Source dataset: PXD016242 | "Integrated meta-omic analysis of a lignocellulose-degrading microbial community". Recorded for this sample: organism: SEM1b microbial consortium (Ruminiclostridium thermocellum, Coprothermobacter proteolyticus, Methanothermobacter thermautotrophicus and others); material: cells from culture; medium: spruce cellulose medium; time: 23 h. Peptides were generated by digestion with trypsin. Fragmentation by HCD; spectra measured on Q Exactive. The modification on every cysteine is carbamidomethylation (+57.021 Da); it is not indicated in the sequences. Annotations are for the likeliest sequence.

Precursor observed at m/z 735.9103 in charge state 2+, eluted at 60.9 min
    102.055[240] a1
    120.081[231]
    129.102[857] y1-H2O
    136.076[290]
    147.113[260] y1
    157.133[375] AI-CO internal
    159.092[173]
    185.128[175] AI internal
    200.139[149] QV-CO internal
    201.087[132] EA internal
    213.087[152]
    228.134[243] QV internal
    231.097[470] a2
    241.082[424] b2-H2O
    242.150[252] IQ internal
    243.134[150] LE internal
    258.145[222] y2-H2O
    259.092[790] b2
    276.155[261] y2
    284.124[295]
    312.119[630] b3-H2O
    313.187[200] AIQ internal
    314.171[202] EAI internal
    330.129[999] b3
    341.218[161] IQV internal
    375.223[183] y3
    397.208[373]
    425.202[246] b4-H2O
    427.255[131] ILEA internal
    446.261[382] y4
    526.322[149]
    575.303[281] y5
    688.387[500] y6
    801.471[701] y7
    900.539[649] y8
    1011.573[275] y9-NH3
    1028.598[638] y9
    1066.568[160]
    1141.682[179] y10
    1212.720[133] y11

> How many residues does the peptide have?
Residues: 13.

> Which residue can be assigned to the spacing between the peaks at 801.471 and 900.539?
The observed gap, 99.068, agrees with the residue mass of valine (V), 99.068.

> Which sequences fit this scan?
EEAIQVILEAVEK (high, 99%)

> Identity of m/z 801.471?
Peak m/z 801.471 -> y7: the last 7 residues (ILEAVEK), charge 1+.